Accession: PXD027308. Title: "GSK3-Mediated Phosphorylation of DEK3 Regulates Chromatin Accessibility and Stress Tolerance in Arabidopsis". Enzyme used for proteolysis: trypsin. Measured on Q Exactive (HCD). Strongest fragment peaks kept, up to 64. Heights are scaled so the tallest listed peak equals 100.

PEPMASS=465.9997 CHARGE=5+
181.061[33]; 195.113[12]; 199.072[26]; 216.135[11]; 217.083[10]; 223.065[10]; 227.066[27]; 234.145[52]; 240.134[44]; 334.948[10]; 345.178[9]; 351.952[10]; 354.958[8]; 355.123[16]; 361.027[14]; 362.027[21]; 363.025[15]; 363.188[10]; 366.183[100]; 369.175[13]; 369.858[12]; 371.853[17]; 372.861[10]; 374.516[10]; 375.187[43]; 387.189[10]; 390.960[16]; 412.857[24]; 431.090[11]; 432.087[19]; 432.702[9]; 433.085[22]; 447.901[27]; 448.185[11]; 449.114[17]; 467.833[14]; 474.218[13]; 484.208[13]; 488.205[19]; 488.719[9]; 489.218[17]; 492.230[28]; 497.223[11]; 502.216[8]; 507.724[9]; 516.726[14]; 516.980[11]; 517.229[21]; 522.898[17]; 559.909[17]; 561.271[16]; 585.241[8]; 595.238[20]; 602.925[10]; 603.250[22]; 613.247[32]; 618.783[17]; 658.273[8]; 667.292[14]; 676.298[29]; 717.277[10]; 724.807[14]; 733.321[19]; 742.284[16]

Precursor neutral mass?
First m/z − 1.00728, then × 5: 2324.962 Da.

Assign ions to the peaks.
234.145 y_2 +SK; 363.188 y_3 +E; 492.230 y_4 +E; 375.187 y_6++ +EK; 432.702 y_7++ +D; 497.223 y_8++ +E; 561.271 y_9++ +K; 374.516 y_9+++; 618.783 y_10++ +D; 412.857 y_10+++; 676.298 y_11++ +D; 733.321 y_12++ +N; 489.218 y_12+++; 522.898 y_13+++ +T; 502.216 b_4; 216.135 y_2-H2O; 345.178 y_3-H2O; 474.218 y_4-H2O; 366.183 y_6-H2O++; 667.292 y_11-H2O++; 724.807 y_12-NH3++; 227.066 b_2-H2O; 484.208 b_4-H2O; 613.247 b_5-H2O; 742.284 b_6-H2O; 658.273 b_11-H2O++; 217.083 a_2; 369.175 internal EKE-H2O; 387.189 internal EKE

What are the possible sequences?
EDEKEETNDDKEDEKEESK (prob. 0.99)

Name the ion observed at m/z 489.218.
You are looking at y_12+++ at m/z 489.218, which corresponds to the last 12 residues (NDDKEDEKEESK), charge 3+.

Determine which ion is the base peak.
The peak at m/z 366.183 is the ion y_6-H2O++, which here means the last 6 residues (EKEESK), charge 2+ after loss of water.

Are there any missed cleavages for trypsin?
No cut occurred after K4, K11 and K15, so the count is 3.